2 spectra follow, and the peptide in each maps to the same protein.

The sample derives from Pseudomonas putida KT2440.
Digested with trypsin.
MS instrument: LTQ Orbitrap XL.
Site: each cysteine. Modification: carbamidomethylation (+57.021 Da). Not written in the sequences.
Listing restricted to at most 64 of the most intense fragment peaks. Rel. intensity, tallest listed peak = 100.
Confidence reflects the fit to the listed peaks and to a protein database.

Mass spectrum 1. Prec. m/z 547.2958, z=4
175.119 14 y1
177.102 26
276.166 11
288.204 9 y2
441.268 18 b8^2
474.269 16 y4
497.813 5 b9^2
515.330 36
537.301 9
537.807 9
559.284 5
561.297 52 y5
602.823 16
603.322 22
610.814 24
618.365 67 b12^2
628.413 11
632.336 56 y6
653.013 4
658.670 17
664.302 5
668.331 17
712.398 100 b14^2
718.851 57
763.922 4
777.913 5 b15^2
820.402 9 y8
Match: RIVALRGDLPSGMGMASGELR
Estimated confidence: confident

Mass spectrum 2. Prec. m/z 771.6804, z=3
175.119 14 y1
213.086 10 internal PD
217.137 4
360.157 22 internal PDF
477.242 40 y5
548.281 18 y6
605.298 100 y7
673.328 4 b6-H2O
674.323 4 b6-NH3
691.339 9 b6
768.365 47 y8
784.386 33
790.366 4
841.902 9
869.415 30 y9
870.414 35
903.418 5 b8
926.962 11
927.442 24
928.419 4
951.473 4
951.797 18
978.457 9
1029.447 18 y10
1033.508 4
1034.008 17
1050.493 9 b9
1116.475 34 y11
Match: QLATYNPDFFSCTYGAGGSTR
Estimated confidence: confident

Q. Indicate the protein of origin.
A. Methylenetetrahydrofolate reductase (metF, Q88D51).

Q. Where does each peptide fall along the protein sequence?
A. QLATYNPDFFSCTYGAGGSTR (43-63), RIVALRGDLPSGMGMASGELR (109-129).

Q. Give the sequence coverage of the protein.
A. 42 out of 295 residues (14%).